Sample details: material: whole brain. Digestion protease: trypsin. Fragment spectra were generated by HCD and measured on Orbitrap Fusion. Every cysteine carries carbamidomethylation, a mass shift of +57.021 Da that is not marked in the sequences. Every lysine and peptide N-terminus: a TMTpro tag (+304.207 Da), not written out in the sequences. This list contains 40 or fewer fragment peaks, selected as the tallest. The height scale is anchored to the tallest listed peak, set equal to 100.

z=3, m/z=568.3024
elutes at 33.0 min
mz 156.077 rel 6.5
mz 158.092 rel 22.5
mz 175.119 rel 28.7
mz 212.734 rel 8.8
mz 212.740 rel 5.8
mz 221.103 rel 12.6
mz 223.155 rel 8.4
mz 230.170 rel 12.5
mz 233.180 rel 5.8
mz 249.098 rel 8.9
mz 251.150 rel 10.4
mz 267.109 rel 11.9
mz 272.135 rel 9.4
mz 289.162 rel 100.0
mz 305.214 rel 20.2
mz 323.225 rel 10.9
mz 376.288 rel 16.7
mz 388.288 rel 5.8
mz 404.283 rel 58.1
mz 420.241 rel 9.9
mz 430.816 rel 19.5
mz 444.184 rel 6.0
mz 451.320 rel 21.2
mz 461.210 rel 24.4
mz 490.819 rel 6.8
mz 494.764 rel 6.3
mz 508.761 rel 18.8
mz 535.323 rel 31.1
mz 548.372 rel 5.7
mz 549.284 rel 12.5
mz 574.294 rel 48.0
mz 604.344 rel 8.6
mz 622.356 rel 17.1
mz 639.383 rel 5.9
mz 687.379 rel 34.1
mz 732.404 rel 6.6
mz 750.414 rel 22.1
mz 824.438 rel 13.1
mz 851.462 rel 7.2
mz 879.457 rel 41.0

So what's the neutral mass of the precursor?
First m/z − 1.00728, then × 3: 1701.885 Da.

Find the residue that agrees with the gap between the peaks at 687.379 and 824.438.
Gap: 137.059 | Match: histidine (H) | Residue mass: 137.059

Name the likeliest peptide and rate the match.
{"VMSQEHLLGDGGR": "firm"}

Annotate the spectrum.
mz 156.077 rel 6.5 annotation ?
mz 158.092 rel 22.5 annotation y(1)-NH3
mz 175.119 rel 28.7 annotation y(1)
mz 212.734 rel 8.8 annotation ?
mz 212.740 rel 5.8 annotation ?
mz 221.103 rel 12.6 annotation ?
mz 223.155 rel 8.4 annotation HL-CO internal
mz 230.170 rel 12.5 annotation ?
mz 233.180 rel 5.8 annotation ?
mz 249.098 rel 8.9 annotation EH-H2O internal
mz 251.150 rel 10.4 annotation HL internal
mz 267.109 rel 11.9 annotation EH internal
mz 272.135 rel 9.4 annotation y(3)-NH3
mz 289.162 rel 100.0 annotation y(3)
mz 305.214 rel 20.2 annotation whole tag
mz 323.225 rel 10.9 annotation ?
mz 376.288 rel 16.7 annotation a(1)
mz 388.288 rel 5.8 annotation ?
mz 404.283 rel 58.1 annotation b(1)
mz 420.241 rel 9.9 annotation ?
mz 430.816 rel 19.5 annotation ?
mz 444.184 rel 6.0 annotation y(5)-NH3
mz 451.320 rel 21.2 annotation ?
mz 461.210 rel 24.4 annotation y(5)
mz 490.819 rel 6.8 annotation ?
mz 494.764 rel 6.3 annotation ?
mz 508.761 rel 18.8 annotation b(6) 2+
mz 535.323 rel 31.1 annotation b(2)
mz 548.372 rel 5.7 annotation ?
mz 549.284 rel 12.5 annotation ?
mz 574.294 rel 48.0 annotation y(6)
mz 604.344 rel 8.6 annotation b(3)-H2O
mz 622.356 rel 17.1 annotation b(3)
mz 639.383 rel 5.9 annotation ?
mz 687.379 rel 34.1 annotation y(7)
mz 732.404 rel 6.6 annotation b(4)-H2O
mz 750.414 rel 22.1 annotation b(4)
mz 824.438 rel 13.1 annotation y(8)
mz 851.462 rel 7.2 annotation a(5)
mz 879.457 rel 41.0 annotation b(5)

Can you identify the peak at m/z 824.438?
The ion observed at m/z 824.438 is y(8). It represents the last 8 residues (HLLGDGGR), charge 1+.

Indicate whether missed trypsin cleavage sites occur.
No missed cleavages.